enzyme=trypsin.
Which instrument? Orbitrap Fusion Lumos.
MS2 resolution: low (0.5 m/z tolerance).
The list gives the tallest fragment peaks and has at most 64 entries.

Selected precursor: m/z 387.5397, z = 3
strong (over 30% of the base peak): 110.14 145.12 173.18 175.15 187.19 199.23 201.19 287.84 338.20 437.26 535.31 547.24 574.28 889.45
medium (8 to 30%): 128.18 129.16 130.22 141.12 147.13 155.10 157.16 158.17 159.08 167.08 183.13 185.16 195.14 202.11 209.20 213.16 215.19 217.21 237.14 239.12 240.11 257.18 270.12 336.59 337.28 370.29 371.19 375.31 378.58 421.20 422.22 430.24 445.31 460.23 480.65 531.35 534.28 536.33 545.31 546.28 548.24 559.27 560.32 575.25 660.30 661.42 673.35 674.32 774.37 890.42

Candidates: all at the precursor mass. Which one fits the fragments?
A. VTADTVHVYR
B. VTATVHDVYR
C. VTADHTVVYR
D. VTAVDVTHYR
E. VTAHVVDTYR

Candidate A, VTADTVHVYR. Matched b and y ions by option: 13 for A, 8 for B, 10 for C, 8 for D and 7 for E.

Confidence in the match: 99%
Identified fragments: Imm-H (110.14) | y1-H2O (157.16) | a2 (173.18) | y1 (175.15) | b2-H2O (183.13) | b2 (201.19) | y4++ (287.84) | y5++ (337.28) | y2 (338.20) | y3 (437.26) | y7++ (445.31) | y9++ (531.35) | y4 (574.28) | y4 isotope (575.25) | y5 (673.35) | y5 isotope (674.32) | y6 (774.37) | y7 (889.45) | y7 isotope (890.42)